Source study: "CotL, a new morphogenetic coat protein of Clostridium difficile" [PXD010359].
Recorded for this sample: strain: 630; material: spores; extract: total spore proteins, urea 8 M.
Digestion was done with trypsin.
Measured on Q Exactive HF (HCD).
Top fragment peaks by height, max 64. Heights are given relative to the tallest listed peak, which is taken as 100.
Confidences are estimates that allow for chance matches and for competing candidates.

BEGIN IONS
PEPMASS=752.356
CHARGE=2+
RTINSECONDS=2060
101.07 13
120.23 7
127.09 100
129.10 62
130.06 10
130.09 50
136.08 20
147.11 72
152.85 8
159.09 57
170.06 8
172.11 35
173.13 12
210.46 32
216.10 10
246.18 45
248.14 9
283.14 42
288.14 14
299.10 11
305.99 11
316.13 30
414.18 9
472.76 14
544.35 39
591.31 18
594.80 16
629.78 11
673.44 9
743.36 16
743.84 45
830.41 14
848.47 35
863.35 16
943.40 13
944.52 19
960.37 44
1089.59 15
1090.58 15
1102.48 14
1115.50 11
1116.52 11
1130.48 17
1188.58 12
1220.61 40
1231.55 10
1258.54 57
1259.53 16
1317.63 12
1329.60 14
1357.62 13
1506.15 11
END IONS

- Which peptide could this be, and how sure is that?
  1. WEEDERN[Deamidated]GLQVK (confidence 0.95)

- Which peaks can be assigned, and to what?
  101.07 immonium Q; 129.10 y1-18; 130.09 y1-17; 147.11 y1; 159.09 immonium W; 246.18 y2; 288.14 a2; 316.13 b2; 472.76 y8^2; 544.35 y5; 594.80 y10^2; 629.78 b10^2; 743.36 p-18^2; 743.84 p-17^2; 944.52 y8; 960.37 b7; 1102.48 a9; 1130.48 b9; 1188.58 y10; 1258.54 b10; 1317.63 y11; 1329.60 a11; 1357.62 b11

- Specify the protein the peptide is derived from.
  Conjugative transposon protein Tn1549-like, CTn5-Orf2 (CD630_18460, Q187F5), residues 61 to 72.

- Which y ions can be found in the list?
  y1, y2, y5, y8, y10 and y11.

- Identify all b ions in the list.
  b2, b7, b9, b10 and b11.